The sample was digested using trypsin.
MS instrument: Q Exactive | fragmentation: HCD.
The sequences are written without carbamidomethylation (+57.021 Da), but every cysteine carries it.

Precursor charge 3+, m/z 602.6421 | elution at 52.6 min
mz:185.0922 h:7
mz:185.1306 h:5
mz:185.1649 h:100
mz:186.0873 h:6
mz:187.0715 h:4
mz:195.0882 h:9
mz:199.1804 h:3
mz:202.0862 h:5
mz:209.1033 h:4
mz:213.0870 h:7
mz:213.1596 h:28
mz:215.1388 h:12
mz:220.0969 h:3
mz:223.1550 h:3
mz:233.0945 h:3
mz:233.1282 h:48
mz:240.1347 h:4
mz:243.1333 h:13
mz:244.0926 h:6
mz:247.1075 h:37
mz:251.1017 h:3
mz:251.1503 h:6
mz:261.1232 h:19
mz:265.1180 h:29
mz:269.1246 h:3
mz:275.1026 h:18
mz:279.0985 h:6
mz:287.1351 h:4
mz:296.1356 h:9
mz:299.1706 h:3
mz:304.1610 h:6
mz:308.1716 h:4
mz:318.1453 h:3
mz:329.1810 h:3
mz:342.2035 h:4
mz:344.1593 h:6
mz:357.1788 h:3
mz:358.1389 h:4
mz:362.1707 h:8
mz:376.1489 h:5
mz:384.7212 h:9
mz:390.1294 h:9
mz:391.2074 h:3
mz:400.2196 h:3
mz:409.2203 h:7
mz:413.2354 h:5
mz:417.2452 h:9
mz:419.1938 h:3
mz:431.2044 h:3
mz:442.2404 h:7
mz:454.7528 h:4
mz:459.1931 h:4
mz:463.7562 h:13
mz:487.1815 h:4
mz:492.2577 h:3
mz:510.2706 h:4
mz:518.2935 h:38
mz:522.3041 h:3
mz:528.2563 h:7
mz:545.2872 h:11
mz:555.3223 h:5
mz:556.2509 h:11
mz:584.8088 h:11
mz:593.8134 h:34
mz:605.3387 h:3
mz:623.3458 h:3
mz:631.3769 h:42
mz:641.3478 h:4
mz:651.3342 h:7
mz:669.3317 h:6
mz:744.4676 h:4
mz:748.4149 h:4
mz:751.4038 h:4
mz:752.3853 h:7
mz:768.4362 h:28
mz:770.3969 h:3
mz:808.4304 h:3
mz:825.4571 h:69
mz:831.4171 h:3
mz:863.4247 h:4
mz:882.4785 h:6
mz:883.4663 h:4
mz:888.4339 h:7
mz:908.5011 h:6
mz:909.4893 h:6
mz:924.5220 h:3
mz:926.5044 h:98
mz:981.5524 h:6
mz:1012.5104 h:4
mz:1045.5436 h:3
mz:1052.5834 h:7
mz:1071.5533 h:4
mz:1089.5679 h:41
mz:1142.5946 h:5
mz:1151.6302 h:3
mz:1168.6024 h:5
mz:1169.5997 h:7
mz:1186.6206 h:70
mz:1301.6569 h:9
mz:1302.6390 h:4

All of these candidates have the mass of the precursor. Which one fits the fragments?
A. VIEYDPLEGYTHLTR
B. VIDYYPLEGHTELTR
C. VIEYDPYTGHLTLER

C. Matches (b and y ions) = 8 for A, 2 for B and 17 for C.

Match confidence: 0.99
Labelled peaks: a2 (185.16), y8 (926.50), y10 (1186.62), y7 (825.46), int(PY-CO) (233.13), y5 (631.38), y9 (1089.57), y4 (518.29), int(YT-H2O) (247.11), y10++ (593.81), int(YT) (265.12), y6 (768.44), b2 (213.16), int(PY) (261.12), int(IE) (243.13), y8++ (463.76), int(LT) (215.14), y9++ (545.29), int(PYTGH) (556.25), y10-H2O++ (584.81), int(TGH) (296.14), y3 (417.25), int(GH) (195.09), y11 (1301.66), y6++ (384.72), int(PYT) (362.17), y10-NH3 (1169.60), int(DP) (213.09), int(TGHL) (409.22), int(DP-CO) (185.09), int(PYT-H2O) (344.16), int(PYTGHL) (669.33), int(HL) (251.15), y2 (304.16), int(YD) (279.10), y8-H2O (908.50), y7++ (413.24), y10-H2O (1168.60), int(YDP) (376.15), b3 (342.20), y6-NH3 (751.40), y8-H2O++ (454.75), int(GHL) (308.17), y2-NH3 (287.14), y9-H2O (1071.55), int(YD-CO) (251.10), int(HL-CO) (223.16), y7-NH3 (808.43), y3-NH3 (400.22), int(PYTG) (419.19)
Likely co-fragmented peptide: NALGEGIVAGGGAALLHASK, charge 3, m/z 602.67; its peaks: b2 (186.09), b3 (299.17), y4 (442.24), y5 (555.32), y10 (924.52), y11 (981.55), y12 (1052.58)